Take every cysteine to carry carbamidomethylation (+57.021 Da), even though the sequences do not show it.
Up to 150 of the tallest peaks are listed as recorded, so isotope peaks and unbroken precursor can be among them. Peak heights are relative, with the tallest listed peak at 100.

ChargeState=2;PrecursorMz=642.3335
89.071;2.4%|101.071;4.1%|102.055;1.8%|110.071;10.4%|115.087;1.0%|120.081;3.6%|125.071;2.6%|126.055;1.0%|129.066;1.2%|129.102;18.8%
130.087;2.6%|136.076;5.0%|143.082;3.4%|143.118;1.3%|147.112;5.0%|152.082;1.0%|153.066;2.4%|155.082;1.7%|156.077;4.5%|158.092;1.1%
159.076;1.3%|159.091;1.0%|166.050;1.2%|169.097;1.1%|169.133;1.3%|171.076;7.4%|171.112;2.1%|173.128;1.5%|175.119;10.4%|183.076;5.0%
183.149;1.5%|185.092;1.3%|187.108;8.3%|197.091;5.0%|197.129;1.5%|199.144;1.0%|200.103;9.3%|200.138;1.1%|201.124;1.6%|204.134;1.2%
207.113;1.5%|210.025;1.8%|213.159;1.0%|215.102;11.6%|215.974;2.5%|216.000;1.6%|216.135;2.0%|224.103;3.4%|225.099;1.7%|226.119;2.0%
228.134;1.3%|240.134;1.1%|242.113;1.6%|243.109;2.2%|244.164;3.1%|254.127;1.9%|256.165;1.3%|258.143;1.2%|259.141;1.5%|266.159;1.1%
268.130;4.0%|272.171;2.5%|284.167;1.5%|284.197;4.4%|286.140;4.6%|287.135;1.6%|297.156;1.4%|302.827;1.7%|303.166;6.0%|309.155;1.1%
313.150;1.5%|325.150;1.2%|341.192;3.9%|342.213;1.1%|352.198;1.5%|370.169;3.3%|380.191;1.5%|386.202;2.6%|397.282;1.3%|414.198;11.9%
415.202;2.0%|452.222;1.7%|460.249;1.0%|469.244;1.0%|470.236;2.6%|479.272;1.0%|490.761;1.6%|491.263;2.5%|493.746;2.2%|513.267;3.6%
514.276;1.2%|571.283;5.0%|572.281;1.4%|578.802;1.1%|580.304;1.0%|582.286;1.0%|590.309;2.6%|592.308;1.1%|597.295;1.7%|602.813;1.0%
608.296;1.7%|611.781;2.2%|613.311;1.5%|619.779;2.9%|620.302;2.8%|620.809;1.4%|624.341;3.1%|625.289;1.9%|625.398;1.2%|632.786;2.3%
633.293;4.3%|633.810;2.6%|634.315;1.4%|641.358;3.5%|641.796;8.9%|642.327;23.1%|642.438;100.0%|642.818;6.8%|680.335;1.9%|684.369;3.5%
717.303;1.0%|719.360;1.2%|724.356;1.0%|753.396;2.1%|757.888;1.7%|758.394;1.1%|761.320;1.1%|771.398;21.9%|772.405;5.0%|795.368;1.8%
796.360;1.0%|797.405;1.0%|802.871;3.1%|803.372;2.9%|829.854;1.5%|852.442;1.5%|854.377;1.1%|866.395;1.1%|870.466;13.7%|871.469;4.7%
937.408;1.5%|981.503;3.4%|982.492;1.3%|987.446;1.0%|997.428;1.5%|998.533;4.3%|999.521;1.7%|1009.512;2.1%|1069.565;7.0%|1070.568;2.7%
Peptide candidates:
1. (+26.02)-TSAQVSLTEGHK	strong
Calculated monoisotopic mass: 1282.6517 Da | Share of listed intensity explained: 38% | Protein: von Willebrand factor A domain-containing protein 5A (Vwa5a, Q99KC8) | Organism: Mus musculus | Neutral mass: 1282.652 Da
Peak annotations:
- imm. Q, 101.071
- imm. E, 102.055
- imm. H, 110.071
- y1-H2O, 129.102
- y1-NH3, 130.087
- y1, 147.112
- SA internal, 159.076
- SL-CO internal, 173.128
- a2, 187.108
- b2-H2O, 197.091
- AQ internal, 200.103
- QV-CO internal, 200.138
- SL internal, 201.124
- b2, 215.102
- QV internal, 228.134
- a3, 258.143
- y2-H2O, 266.159
- b3-H2O, 268.130
- y2, 284.167
- b3, 286.140
- SAQ internal, 287.135
- y3, 341.192
- y7^2+, 386.202
- b4, 414.198
- b4 iso1, 415.202
- y4-H2O, 452.222
- y4, 470.236
- y9-H2O^2+, 490.761
- b5, 513.267
- y5, 571.283
- y5 iso1, 572.281
- y11^2+, 578.802
- b6-H2O, 582.286
- prec-NH3^2+, 633.810
- prec-NH3^2+ iso1, 634.315
- y6, 684.369
- y7-H2O, 753.396
- y7, 771.398
- y7 iso1, 772.405
- b8-NH3, 797.405
- y8-H2O, 852.442
- y8, 870.466
- y8 iso1, 871.469
- y9-NH3, 981.503
- b10-H2O, 982.492
- y9, 998.533
- y10, 1069.565
- y10 iso1, 1070.568

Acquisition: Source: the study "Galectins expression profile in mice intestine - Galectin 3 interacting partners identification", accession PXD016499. Taxonomy: Mus musculus. Recorded for this sample: strain: C57BL/6; material: jejunum enterocytes. Peptides were generated by digestion with trypsin. Spectra were acquired by HCD fragmentation.